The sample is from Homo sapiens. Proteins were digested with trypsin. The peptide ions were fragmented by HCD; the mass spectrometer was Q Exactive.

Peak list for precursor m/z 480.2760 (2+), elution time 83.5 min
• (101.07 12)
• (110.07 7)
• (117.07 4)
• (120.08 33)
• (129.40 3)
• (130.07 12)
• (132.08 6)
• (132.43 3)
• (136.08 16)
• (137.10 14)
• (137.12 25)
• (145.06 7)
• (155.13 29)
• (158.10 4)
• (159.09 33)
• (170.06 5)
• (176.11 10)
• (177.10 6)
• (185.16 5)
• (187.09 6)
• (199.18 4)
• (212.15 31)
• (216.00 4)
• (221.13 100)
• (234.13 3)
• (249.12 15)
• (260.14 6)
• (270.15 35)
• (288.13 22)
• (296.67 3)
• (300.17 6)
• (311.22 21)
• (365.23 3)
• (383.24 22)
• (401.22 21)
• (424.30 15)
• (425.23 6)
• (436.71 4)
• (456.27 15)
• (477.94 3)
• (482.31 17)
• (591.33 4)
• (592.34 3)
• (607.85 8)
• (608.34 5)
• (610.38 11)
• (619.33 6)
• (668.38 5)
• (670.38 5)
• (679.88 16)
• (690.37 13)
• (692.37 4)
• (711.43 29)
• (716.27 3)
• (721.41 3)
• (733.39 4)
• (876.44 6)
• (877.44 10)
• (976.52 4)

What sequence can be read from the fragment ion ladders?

The precursor's neutral mass is 958.537 Da, given m/z 480.2760 and charge 2+.

y series read C-terminus first; origin at water plus a proton (19.018):
y1 155.13: +136.11 = K(+8.01)
y2 212.15: +57.02 = G
y3 311.22: +99.07 = V
y4 424.30: +113.08 = L/I
y5 610.38: +186.08 = W
y6 711.43: +101.05 = T
End of the y ladder to MH+: 248.11 = a gap, perhaps F + T

Together the steps give (248.11 Da)TWLVGK(+8), with each open stretch written as its mass. L is written for L/I.

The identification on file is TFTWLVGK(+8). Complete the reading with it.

TF accounts for the 248.11 gap (calc. 248.116).
Its calculated mass is 958.537 Da, and the precursor gives 958.537.

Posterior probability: 0.99
Marked peaks: {"immonium F": 120.08, "y1-H2O": 137.12, "y1": 155.13, "immonium W": 159.09, "y2": 212.15, "a2": 221.13, "b2": 249.12, "internal TW-CO": 260.14, "internal TW": 288.13, "internal WL": 300.17, "y3": 311.22, "internal TWL": 401.22, "y4": 424.30, "y5": 610.38, "y6": 711.43}